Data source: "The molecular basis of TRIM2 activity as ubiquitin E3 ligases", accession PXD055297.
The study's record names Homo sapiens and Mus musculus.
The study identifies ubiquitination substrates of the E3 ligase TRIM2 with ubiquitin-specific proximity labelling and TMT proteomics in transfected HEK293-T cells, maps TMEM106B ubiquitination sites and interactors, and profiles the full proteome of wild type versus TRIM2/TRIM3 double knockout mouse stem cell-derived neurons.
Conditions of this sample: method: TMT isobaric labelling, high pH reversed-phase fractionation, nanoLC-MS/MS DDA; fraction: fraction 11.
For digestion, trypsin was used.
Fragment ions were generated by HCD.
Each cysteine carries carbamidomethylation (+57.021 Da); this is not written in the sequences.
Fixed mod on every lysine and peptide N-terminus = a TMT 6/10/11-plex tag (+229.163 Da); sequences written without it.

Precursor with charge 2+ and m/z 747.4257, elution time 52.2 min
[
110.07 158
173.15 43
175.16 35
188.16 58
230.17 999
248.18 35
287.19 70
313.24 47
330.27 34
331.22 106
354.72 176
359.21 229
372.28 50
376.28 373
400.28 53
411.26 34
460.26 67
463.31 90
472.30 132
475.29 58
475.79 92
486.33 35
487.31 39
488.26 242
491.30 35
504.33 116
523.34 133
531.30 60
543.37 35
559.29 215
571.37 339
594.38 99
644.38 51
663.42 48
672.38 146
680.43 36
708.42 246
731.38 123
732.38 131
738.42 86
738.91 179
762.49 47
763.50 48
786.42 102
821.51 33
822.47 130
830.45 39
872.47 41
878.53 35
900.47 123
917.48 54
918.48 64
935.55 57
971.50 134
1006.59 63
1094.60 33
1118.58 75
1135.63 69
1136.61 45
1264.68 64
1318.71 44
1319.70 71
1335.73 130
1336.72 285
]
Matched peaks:
mz,ion
376.28,y1 +K
523.34,y2 +F
594.38,y3 +A
708.42,y4 +N
354.72,y4^2
822.47,y5 +N
935.55,y6 +L
1006.59,y7 +A
1135.63,y8 +E
359.21,b1 +E
488.26,b2 +E
559.29,b3 +A
672.38,b4 +L
786.42,b5 +N
900.47,b6 +N
971.50,b7 +A
331.22,a1
460.26,a2
531.30,a3
644.38,a4
872.47,a6
738.42,p-H2O^2
738.91,p-NH3^2
230.17,cleaved tag
Best match: EEALNNAFK
Probability: 99%
Chemical formula: C61[13C]8H110N14[15N]2O20
Calculated monoisotopic mass: 1492.8291 Da
Mass error: +5.2 ppm
Stretches of unproven order: none
Likely interfering peptide: GLSEDVSISK/2 at m/z 746.93, with b2 400.28, y2 463.31, y4 663.42, b5 731.38, y5 762.49, b6 830.45, b7 917.48